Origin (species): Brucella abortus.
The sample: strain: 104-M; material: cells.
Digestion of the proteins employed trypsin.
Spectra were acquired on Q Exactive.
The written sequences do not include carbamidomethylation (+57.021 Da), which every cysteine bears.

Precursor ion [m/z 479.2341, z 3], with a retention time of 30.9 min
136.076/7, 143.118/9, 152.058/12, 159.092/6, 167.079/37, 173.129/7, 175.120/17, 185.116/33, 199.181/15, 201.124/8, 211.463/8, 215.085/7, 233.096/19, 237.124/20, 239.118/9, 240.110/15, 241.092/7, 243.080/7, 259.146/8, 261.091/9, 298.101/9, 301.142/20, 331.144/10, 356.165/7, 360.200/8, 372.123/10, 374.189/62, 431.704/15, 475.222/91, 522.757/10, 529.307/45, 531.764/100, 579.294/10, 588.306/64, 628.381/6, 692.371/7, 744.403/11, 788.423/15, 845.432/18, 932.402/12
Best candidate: EMILSDTEEGRR
P(correct): 99%
PTMs: none; Chemical formula: C57H98N18O23S; Theoretical neutral mass: 1434.6773 Da; Matched intensity: 57%; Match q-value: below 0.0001; Source protein: Pyruvate, phosphate dikinase (ppdK, Q57EM2); Protein positions: 590-601; Neutral mass: 1434.680 Da
Assignments:
y9^2+ 531.764
y8^2+ 475.222
y10^2+ 588.306
y6^2+ 374.189
a2 233.096
y1 175.120
y7^2+ 431.704
y8-NH3 932.402
y9-H2O^2+ 522.757
y10-H2O^2+ 579.294
b2 261.091
int(LS) 201.124
y4^2+ 259.146
b3-H2O 356.165
int(LS-CO) 173.129
b2-H2O 243.080